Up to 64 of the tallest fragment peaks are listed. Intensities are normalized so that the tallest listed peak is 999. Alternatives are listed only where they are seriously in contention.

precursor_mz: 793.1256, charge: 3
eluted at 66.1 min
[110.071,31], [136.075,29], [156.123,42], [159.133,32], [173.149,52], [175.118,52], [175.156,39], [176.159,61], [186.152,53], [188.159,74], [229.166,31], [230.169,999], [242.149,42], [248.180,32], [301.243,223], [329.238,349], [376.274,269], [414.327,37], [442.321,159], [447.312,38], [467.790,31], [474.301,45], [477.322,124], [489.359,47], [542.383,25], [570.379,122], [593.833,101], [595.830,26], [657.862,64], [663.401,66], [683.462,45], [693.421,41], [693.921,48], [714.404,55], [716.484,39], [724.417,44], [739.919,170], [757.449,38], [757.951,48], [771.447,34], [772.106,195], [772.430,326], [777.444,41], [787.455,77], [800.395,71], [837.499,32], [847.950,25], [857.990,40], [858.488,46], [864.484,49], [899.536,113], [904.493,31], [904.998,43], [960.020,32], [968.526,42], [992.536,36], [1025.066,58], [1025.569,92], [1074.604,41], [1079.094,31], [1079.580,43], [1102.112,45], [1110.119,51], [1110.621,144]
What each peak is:
230.169 tag ion
301.243 a1
329.238 b1
376.274 y1
414.327 a2
442.321 b2
477.322 y2
542.383 a3
570.379 b3
663.401 y3
683.462 b4
693.421 b8++
693.921 b8++ 13C
739.919 y8++
757.449 b9++
757.951 b9++ 13C
777.444 y4
787.455 p-NH3+++
847.950 y10++
857.990 b11++
858.488 b11++ 13C
899.536 b6
904.493 y11++
904.998 y11++ 13C
960.020 y12-NH3++
968.526 y12++
992.536 y6
1025.066 y13++
1025.569 y13++ 13C
Leading candidate: (+229.16)-VIQLTDK(+229.16)EQSNWTK(+229.16) (prob. 99%)
Calculated mass: 2376.3621 Da
Matched intensity: 62%
Backbone bonds with an ion: 11 of 13
Precursor neutral mass: 2376.355 Da
Stretches of unproven order: T5-D6, K7-E8

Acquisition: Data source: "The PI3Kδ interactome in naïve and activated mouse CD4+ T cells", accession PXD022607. Sample: Mus musculus. Sample conditions: material: CD4+ T cell blasts; extract: streptavidin affinity purification; mixed: p110δ-AviTag vs control pull-down, unstimulated vs TCR-stimulated. The protein sample was treated with trypsin for digestion. Run on Q Exactive Plus, fragmented with HCD.